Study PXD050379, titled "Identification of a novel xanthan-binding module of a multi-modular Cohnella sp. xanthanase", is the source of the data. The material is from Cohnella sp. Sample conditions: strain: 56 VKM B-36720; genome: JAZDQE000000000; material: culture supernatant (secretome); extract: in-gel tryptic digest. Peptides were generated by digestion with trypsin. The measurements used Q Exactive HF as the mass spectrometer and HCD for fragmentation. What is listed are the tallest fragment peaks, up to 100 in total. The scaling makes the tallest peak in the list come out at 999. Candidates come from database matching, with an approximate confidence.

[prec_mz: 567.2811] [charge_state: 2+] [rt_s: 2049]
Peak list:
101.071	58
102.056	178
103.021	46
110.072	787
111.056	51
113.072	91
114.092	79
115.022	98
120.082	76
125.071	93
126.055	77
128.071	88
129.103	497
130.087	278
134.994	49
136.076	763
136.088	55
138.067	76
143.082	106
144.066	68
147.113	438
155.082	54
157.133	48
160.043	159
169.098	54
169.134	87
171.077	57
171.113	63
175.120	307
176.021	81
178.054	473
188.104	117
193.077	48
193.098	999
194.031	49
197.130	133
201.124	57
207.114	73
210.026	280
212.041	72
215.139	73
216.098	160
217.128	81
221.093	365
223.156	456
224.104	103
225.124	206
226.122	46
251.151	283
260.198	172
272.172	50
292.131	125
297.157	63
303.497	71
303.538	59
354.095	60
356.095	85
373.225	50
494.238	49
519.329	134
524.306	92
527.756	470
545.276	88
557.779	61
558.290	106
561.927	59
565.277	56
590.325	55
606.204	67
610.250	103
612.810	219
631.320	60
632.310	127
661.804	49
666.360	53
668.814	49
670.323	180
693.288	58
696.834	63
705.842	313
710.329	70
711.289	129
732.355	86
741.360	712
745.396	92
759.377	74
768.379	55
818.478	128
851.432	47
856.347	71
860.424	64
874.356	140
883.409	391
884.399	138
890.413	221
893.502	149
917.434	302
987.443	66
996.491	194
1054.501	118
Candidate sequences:
- HIDEDTYLK, 0.99
PTMs: none; Intensity explained: 33%; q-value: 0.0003; From protein: Lipoprotein (KB449_30615, A0ABT6TSZ1); Residues: 179-187; Order not shown by the fragments: E4-D5
Fragment annotation: 147.113 y1; 260.198 y2; 524.306 y4; 768.379 y6; 883.409 y7; 996.491 y8; 251.151 b2; 610.250 b5; 711.289 b6; 874.356 b7; 987.443 b8; 129.103 y1-H2O; 130.087 y1-NH3; 693.288 b6-H2O; 856.347 b7-H2O; 223.156 a2; 102.056 Imm-E; 110.072 Imm-H; 136.076 Imm-Y